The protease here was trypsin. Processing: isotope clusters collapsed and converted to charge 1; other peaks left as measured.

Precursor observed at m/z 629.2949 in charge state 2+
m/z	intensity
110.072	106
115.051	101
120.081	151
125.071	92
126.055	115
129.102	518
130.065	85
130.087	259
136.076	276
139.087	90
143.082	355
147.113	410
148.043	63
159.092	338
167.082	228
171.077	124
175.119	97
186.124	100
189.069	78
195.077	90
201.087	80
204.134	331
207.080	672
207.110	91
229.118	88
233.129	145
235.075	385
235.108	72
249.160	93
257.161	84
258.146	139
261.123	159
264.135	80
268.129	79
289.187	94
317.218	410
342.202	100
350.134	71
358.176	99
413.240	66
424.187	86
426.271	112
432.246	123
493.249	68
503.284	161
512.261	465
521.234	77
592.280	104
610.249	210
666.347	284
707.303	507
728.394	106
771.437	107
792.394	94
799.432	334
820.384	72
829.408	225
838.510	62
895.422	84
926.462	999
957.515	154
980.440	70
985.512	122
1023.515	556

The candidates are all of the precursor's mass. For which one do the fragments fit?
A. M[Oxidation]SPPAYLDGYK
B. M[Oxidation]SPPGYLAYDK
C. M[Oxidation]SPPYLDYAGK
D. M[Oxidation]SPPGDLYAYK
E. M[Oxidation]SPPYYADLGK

(E)

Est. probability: 99%
Matched peaks: 926.462 = y8 | 207.080 = a2 | 1023.515 = y9 | 129.102 = y1-H2O | 707.303 = PPYYAD internal | 512.261 = y9^2 | 147.113 = y1 | 317.218 = y3 | 235.075 = b2 | 204.134 = y2 | 666.347 = y6 | 136.076 = immonium Y | 130.087 = y1-NH3 | 829.408 = y7 | 610.249 = PYYAD internal | 503.284 = y5 | 261.123 = PY internal | 233.129 = PY-CO internal | 171.077 = b2-CH4SO | 432.246 = y4 | 592.280 = PPYYA internal | 186.124 = y2-H2O | 358.176 = PPY internal | 229.118 = DL internal | 424.187 = PYY internal | 268.129 = b3-CH4SO | 235.108 = YA internal | 350.134 = YAD internal